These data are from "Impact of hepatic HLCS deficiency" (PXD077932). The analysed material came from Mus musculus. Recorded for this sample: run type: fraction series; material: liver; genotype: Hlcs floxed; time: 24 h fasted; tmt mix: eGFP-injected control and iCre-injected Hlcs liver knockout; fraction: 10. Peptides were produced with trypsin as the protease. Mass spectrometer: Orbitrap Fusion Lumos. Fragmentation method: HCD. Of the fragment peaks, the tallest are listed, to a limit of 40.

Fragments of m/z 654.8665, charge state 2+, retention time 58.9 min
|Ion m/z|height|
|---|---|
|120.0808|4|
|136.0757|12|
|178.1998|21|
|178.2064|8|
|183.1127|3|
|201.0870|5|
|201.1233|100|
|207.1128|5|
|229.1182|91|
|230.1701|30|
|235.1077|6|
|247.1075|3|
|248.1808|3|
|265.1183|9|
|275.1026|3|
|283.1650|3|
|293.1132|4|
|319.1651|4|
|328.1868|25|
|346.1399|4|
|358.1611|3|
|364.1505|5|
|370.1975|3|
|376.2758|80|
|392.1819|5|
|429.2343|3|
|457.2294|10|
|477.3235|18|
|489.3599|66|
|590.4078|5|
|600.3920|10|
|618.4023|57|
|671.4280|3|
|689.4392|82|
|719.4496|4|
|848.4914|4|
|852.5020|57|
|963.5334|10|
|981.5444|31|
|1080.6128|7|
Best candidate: DIVEYAELK(tmt), 99%
Explained intensity: 89%
Bonds covered: 7 of 8
Measured neutral mass: 1307.718 Da
Ions assigned: 136.0757 [Imm-Y] | 201.0870 [AE internal] | 201.1233 [a2] | 207.1128 [YA-CO internal] | 229.1182 [b2] | 230.1701 [intact tag] | 235.1077 [YA internal] | 265.1183 [EY-CO internal] | 275.1026 [EY-H2O internal] | 293.1132 [EY internal] | 328.1868 [b3] | 346.1399 [EYA-H2O internal] | 364.1505 [EYA internal] | 376.2758 [y1] | 392.1819 [VEY internal] | 429.2343 [a4] | 457.2294 [b4] | 489.3599 [y2] | 600.3920 [y3-H2O] | 618.4023 [y3] | 671.4280 [y4-H2O] | 689.4392 [y4] | 852.5020 [y5] | 963.5334 [y6-H2O] | 981.5444 [y6] | 1080.6128 [y7]